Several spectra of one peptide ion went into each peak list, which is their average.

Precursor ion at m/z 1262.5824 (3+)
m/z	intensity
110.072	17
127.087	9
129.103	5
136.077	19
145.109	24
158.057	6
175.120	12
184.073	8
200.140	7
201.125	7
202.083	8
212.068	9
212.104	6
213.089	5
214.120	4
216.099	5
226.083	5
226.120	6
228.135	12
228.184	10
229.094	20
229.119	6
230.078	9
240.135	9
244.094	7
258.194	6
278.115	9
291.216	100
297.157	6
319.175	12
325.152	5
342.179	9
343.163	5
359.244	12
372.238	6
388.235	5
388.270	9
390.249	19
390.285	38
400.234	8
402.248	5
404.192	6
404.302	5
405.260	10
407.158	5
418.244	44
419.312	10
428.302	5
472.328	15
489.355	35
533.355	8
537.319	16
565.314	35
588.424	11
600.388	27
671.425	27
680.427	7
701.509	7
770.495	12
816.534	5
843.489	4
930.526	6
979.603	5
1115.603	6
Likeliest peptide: (itraq4)-SSVFPSNSTTSC(cam)NDNSNNDDINYEYDLVVVK(itraq4)
Chance of being right: 90%
Not ruled out: none close
Modified residues: an iTRAQ 4-plex tag on the N-terminus, carbamidomethylation on C12 and an iTRAQ 4-plex tag on K31 | Calculated monoisotopic mass: 3784.7254 Da
Ion assignments:
110.072	17	unknown
127.087	9	unknown
129.103	5	unknown
136.077	19	imm. Y
145.109	24	whole tag
158.057	6	unknown
175.120	12	unknown
184.073	8	internal SN-18
200.140	7	internal IN-28
201.125	7	internal DI-28
202.083	8	internal SN
212.068	9	unknown
212.104	6	unknown
213.089	5	unknown
214.120	4	unknown
216.099	5	unknown
226.083	5	unknown
226.120	6	unknown
228.135	12	internal IN
228.184	10	unknown
229.094	20	internal NN
229.119	6	internal DI
230.078	9	internal ND
240.135	9	unknown
244.094	7	unknown
258.194	6	unknown
278.115	9	internal NY
291.216	100	y_1
297.157	6	unknown
319.175	12	b_2
325.152	5	unknown
342.179	9	unknown
343.163	5	internal DIN
359.244	12	unknown
372.238	6	unknown
388.235	5	unknown
388.270	9	unknown
390.249	19	a_3
390.285	38	y_2
400.234	8	b_3-18
402.248	5	unknown
404.192	6	unknown
404.302	5	unknown
405.260	10	unknown
407.158	5	internal NYE
418.244	44	b_3
419.312	10	unknown
428.302	5	unknown
472.328	15	y_3-17
489.355	35	y_3
533.355	8	unknown
537.319	16	a_4
565.314	35	b_4
588.424	11	y_4
600.388	27	unknown
671.425	27	unknown
680.427	7	unknown
701.509	7	y_5
770.495	12	unknown
816.534	5	y_6
843.489	4	unknown
930.526	6	unknown
979.603	5	y_7
1115.603	6	unknown

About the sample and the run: Sample from Plasmodium falciparum. Frag. method: HCD.